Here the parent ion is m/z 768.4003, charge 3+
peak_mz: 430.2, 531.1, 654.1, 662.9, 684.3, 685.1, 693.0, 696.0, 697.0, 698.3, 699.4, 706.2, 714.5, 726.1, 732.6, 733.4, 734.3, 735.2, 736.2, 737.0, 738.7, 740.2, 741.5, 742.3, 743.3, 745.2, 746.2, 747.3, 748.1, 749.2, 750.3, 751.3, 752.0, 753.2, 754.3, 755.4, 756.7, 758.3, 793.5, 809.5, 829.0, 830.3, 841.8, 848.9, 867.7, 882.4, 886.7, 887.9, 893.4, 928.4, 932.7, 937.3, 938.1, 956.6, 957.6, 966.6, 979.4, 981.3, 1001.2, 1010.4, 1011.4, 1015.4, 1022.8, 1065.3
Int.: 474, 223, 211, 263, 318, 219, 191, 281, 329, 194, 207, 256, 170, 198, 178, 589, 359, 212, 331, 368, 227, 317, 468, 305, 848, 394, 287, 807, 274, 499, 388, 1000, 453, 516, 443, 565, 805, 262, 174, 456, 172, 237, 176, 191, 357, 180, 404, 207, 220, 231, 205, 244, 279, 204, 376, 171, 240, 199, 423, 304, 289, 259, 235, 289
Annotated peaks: 430.2 [y4+], 531.1 [y5+], 745.2 [y7+], 979.4 [y9+], 753.2 [y13++], 1010.4 [y18++], 698.3 [b6+], 662.9 [b11++], 886.7 [b15++], 1015.4 [b18++], 1065.3 [b19++], 654.1 [b11-H2O++]
Peptide: (cam)-LLTPTDTPEWLSFDVTGVVR
Confidence: very low
Other contenders: n/a
Neutral mass: 2302.179 Da

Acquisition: Proteins were proteolysed with trypsin. Fragmentation mode: CID. Fragment tolerance: 0.5 m/z.